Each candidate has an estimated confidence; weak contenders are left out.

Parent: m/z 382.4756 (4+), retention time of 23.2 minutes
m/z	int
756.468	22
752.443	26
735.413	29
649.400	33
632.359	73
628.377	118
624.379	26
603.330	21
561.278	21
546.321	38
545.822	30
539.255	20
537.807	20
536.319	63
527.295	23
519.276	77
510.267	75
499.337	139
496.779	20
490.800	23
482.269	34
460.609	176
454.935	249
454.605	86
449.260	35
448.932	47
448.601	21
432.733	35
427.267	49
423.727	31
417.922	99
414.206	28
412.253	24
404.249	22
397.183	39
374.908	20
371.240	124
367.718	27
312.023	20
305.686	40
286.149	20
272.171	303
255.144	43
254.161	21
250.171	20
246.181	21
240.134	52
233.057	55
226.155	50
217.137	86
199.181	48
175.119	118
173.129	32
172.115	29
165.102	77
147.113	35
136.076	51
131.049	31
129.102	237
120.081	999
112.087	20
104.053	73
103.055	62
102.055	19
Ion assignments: 102.06 is immonium E | 112.09 is immonium R-NH3 | 120.08 is immonium F | 175.12 is y1 | 226.16 is int. PK | 250.17 is y4++ | 254.16 is y2-H2O | 255.14 is y2-NH3 | 272.17 is y2 | 286.15 is int. ER | 305.69 is y5-H2O++ | 371.24 is y3 | 374.91 is y9+++ | 414.21 is int. QER | 417.92 is y10+++ | 427.27 is y7++ | 460.61 is y11+++ | 499.34 is y4 | 527.30 is int. QERL | 561.28 is b4 | 628.38 is y5 | 756.47 is y6
Top candidate: FQERLPKEKVPR 99%
Mods: none; Chemical formula: C69H115N21O18; Calculated mass: 1525.8729 Da; Cleavages seen: 11 of 11; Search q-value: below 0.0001; Protein: Ribosome biogenesis regulatory protein homolog (RRS1, Q15050); Position in protein: 235-246; Order taken from the database: none

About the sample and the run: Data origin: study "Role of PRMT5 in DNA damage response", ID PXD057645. The sample was obtained from Homo sapiens. Protease: trypsin. Instrument: Orbitrap Exploris 240, HCD.